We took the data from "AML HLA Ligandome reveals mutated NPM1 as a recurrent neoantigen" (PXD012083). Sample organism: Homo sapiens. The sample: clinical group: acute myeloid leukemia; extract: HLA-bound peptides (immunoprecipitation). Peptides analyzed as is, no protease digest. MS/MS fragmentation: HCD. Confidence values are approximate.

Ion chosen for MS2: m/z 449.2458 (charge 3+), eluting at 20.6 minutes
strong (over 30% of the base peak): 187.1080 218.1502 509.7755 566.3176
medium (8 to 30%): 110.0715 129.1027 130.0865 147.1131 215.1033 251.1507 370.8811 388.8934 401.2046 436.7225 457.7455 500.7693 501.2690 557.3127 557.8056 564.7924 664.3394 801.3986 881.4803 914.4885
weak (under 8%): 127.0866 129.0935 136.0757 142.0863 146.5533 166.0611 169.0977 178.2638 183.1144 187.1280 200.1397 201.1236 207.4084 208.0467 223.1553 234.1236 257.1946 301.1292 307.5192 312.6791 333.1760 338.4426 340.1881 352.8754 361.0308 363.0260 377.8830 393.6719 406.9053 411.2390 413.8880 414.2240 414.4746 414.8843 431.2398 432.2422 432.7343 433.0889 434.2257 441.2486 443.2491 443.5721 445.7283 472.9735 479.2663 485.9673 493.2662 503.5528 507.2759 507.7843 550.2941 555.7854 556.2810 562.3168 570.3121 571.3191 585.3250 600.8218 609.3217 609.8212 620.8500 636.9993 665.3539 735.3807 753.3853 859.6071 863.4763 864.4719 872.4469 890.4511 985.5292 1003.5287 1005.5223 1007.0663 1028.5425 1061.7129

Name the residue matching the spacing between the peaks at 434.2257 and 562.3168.
The gap is 128.0911, which matches lysine (K), residue mass 128.0950.

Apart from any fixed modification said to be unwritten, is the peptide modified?
None.

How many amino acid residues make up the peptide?
A total of 11 residues.

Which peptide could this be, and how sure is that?
DVIHYRKTDAK (confidence 0.99)

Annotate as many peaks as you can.
Imm-H 110.0715
y1-H2O 129.1027
y1-NH3 130.0865
Imm-Y 136.0757
y1 147.1131
a2 187.1080
y2-H2O 200.1397
y2-NH3 201.1236
b2 215.1033
y2 218.1502
int. IH-CO 223.1553
int. IH 251.1507
int. HY 301.1292
y3 333.1760
y8+++ 340.1881
y9+++ 377.8830
y7-H2O++ 432.2422
y7-NH3++ 432.7343
y4 434.2257
y7++ 441.2486
p-H2O+++ 443.2491
p-NH3+++ 443.5721
y8-H2O++ 500.7693
y8-NH3++ 501.2690
b8++ 507.2759
y8++ 509.7755
b9-H2O++ 555.7854
b9-NH3++ 556.2810
y9-H2O++ 557.3127
y9-NH3++ 557.8056
y5 562.3168
b9++ 564.7924
y9++ 566.3176
int. IHYR 570.3121
int. HYRK 585.3250
y7-H2O 863.4763
y7-NH3 864.4719
y7 881.4803